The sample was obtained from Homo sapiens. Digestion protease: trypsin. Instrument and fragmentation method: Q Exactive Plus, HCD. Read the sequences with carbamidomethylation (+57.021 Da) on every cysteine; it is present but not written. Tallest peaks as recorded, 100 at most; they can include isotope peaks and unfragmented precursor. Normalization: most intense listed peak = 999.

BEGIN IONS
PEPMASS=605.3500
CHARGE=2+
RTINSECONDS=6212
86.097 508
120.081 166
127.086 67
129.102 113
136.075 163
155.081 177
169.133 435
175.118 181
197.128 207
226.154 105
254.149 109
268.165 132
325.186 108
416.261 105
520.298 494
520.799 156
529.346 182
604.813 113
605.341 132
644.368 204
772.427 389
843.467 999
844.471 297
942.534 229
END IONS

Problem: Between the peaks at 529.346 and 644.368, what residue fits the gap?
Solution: The gap is 115.022, which matches aspartate (D), residue mass 115.027.

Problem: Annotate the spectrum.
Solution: 86.097 imm(L/I), 127.086 int. GP-CO, 155.081 int. GP, 169.133 int. PV-CO, 175.118 y1, 197.128 int. PV, 254.149 int. GPV, 268.165 b3, 325.186 int. GPVA, 416.261 y3, 520.298 y9^2, 520.799 y9^2 13C, 529.346 y4, 644.368 y5, 772.427 y6, 843.467 y7, 844.471 y7 13C, 942.534 y8

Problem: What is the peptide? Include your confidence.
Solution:
1. IGPVAQDLLQR [very strong, 99%]

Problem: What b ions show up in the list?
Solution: b3.

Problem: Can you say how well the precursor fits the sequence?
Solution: m/z calculated: 605.3511. Resulting error: -1.9 ppm.